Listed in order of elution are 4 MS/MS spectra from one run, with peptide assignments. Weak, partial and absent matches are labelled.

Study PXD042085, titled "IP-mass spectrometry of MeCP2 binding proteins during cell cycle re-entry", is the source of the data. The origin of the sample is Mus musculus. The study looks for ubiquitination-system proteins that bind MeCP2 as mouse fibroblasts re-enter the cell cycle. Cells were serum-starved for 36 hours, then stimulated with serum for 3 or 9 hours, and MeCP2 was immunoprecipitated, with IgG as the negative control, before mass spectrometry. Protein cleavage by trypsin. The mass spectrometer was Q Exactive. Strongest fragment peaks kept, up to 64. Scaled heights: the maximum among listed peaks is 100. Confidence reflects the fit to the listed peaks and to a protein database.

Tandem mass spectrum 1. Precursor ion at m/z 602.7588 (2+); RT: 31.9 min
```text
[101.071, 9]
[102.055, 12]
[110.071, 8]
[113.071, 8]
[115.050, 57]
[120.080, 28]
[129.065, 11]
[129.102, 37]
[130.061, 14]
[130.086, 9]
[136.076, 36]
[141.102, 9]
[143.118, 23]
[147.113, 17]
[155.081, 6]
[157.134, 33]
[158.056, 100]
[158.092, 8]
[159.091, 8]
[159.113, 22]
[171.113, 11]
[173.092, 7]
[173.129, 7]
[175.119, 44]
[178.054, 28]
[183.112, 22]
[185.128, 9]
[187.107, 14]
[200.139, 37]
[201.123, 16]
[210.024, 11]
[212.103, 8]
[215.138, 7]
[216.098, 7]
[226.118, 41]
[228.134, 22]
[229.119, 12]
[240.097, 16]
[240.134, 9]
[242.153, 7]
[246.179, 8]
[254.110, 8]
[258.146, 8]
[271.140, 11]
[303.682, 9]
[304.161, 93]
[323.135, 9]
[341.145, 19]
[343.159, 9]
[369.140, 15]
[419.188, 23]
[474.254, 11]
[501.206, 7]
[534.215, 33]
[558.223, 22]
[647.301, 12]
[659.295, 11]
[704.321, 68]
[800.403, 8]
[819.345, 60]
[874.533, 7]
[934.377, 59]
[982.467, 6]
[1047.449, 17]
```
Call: (carb)-NLDDGIDDER
Match confidence: probable
Measured neutral mass: 1203.503 Da; Order not shown by the fragments: none
Fragment assignments:
- y_1, 175.119
- y_2, 304.161
- y_3, 419.188
- y_4, 534.215
- y_5, 647.301
- y_6, 704.321
- y_7, 819.345
- y_8, 934.377
- y_9, 1047.449
- b_1, 158.056
- b_2, 271.140
- y_1-NH3, 158.092
- b_2-NH3, 254.110
- b_3-NH3, 369.140
- a_1, 130.061
- internal GI-CO, 143.118
- internal GI, 171.113
- internal LD-CO, 201.123
- internal LD, 229.119
- imm(E), 102.055

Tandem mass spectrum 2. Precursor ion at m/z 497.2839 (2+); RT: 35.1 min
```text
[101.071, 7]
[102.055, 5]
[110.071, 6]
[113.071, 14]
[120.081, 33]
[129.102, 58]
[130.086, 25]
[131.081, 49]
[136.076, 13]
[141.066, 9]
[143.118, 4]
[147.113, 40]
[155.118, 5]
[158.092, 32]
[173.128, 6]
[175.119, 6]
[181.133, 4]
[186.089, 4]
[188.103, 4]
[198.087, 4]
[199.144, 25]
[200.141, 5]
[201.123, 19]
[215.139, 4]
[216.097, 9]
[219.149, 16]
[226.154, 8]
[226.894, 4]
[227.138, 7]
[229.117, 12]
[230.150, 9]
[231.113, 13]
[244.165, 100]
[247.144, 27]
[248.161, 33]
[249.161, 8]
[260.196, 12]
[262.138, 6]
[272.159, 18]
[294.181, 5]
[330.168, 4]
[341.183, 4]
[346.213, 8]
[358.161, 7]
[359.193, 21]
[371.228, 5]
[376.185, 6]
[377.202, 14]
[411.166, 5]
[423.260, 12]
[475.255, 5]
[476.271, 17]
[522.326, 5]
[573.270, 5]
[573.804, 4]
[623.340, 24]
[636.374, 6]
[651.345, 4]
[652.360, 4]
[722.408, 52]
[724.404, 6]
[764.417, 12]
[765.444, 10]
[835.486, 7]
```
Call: (cam)-TIVFVETK
Match confidence: possible
Close rivals: (cam)-TLVFVETK, possible
The sequence fits with Ile and with Leu.
Measured neutral mass: 992.553 Da
Fragment assignments (first sequence):
- y_1, 147.113
- y_2, 248.161
- y_3, 377.202
- y_4, 476.271
- y_5, 623.340
- y_6, 722.408
- y_7, 835.486
- b_2, 272.159
- b_3, 371.228
- y_1-H2O, 129.102
- y_1-NH3, 130.086
- y_2-H2O, 230.150
- y_3-H2O, 359.193
- a_1, 131.081
- a_2, 244.165
- internal VE-CO, 201.123
- internal VF-CO, 219.149
- internal VE, 229.117
- internal VF, 247.144
- internal VET, 330.168
- internal VFV, 346.213
- internal FVE, 376.185
- internal VFVE, 475.255
- imm(E), 102.055
- imm(F), 120.081

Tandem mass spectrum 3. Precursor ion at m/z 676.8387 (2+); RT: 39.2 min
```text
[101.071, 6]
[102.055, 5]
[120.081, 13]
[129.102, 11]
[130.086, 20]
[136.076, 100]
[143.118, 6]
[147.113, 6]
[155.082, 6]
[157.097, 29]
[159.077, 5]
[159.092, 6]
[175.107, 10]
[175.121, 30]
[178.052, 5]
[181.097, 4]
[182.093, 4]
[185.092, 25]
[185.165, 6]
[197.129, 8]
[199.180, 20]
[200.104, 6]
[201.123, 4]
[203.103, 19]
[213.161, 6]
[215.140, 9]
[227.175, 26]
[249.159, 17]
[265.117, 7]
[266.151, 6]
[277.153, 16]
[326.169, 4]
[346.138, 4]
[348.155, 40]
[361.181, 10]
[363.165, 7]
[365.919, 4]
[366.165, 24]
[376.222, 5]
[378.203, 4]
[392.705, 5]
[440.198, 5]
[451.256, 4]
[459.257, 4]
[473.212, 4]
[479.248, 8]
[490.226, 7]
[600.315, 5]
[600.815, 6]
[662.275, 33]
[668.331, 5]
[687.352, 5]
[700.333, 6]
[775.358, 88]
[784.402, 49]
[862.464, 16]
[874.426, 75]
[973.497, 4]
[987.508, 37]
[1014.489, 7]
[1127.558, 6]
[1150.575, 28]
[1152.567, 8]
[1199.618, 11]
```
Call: TTYLVLD(cam)EADR
Match confidence: likely
Measured neutral mass: 1351.663 Da
Fragment assignments:
- y_1, 175.121
- y_3, 361.181
- y_4, 490.226
- y_5, 662.275
- y_6, 775.358
- y_7, 874.426
- y_8, 987.508
- y_9, 1150.575
- b_2, 203.103
- b_3, 366.165
- b_4, 479.248
- b_2-H2O, 185.092
- b_3-H2O, 348.155
- a_2, 175.107
- a_4, 451.256
- precursor-NH3^2, 668.331
- internal LV-CO, 185.165
- internal LV, 213.161
- internal YL-CO, 249.159
- internal TY, 265.117
- internal YL, 277.153
- internal YLV, 376.222
- internal TYL, 378.203
- imm(E), 102.055
- imm(Y), 136.076

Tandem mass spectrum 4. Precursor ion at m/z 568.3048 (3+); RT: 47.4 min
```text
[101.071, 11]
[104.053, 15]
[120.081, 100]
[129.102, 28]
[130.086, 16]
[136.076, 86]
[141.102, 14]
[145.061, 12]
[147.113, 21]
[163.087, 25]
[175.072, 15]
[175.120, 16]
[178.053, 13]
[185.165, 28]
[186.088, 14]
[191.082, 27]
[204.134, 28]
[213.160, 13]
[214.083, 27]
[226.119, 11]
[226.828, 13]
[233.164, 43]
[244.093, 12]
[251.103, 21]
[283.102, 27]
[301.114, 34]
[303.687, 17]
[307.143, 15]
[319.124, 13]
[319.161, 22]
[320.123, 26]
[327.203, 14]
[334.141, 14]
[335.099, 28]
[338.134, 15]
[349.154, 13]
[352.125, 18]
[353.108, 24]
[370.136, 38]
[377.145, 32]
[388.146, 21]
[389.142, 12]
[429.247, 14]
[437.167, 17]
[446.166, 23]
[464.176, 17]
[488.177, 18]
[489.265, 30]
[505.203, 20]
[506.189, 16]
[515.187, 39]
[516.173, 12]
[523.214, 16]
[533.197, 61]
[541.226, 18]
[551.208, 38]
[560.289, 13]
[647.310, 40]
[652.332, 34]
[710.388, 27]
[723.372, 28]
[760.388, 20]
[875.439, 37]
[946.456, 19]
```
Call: VINEPTAAALAYGLD(cam)K
Match confidence: possible
Measured neutral mass: 1701.893 Da
Fragment assignments:
- y_1, 147.113
- y_2, 319.161
- y_4, 489.265
- y_5, 652.332
- y_6, 723.372
- b_2, 213.160
- b_3, 327.203
- y_1-H2O, 129.102
- y_1-NH3, 130.086
- a_2, 185.165
- imm(Y), 136.076